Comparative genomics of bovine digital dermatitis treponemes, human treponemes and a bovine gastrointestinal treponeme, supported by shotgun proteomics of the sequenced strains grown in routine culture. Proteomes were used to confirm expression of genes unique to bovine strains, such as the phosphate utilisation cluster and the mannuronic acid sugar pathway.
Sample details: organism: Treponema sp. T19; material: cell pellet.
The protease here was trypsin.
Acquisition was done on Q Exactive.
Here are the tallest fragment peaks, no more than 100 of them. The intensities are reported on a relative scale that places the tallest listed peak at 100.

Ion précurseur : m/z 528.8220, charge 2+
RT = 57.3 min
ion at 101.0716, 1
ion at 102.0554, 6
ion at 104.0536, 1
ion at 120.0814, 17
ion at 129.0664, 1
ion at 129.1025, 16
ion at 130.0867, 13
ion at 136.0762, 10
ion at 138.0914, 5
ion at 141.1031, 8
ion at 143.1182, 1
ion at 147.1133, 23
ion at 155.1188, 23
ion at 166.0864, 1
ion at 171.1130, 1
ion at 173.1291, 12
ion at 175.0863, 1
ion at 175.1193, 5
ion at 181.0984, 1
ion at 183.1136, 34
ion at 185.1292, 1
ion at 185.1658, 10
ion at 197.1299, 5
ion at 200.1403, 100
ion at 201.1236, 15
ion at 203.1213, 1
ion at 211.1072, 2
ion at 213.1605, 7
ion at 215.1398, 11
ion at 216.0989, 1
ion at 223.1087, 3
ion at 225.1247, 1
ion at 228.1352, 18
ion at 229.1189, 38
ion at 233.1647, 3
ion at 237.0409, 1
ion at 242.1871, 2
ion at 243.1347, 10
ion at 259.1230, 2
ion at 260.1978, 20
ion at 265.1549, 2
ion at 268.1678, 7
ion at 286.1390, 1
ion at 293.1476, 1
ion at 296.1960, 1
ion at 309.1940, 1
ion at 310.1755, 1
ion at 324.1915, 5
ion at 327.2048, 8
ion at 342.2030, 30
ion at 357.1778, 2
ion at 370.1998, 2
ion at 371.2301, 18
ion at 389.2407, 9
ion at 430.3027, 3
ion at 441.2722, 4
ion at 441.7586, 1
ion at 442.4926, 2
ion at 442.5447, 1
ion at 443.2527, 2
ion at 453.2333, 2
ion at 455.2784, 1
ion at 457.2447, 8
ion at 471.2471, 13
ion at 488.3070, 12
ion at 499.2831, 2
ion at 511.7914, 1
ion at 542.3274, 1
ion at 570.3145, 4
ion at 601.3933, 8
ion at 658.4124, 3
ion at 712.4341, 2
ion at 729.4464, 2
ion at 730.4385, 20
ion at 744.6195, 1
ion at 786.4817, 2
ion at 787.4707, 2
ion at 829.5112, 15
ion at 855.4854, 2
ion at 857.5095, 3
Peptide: NLVEIVELK, probability 99%
Modified residues: none
Formula: C48H85N11O15
Precursor error: +6.4 ppm
Cleavages seen: 7 of 8
Precursor neutral mass: 1055.629 Da
Order not shown by the fragments: N1-L2
Peak labels: 147.1133 y1, 260.1978 y2, 389.2407 y3, 488.3070 y4, 601.3933 y5, 730.4385 y6, 829.5112 y7, 228.1352 b2, 327.2048 b3, 129.1025 y1-18, 130.0867 y1-17, 242.1871 y2-18, 371.2301 y3-18, 211.1072 b2-17, 309.1940 b3-18, 310.1755 b3-17, 200.1403 a2, 185.1658 int. LV-28, 201.1236 int. VE-28, 213.1605 int. LV, 215.1398 int. EI-28, 225.1247 int. EI-18, 229.1189 int. VE, 243.1347 int. EI, 324.1915 int. LVE-18, 342.2030 int. LVE, 441.2722 int. VEIV, 471.2471 int. EIVE, 102.0554 imm. E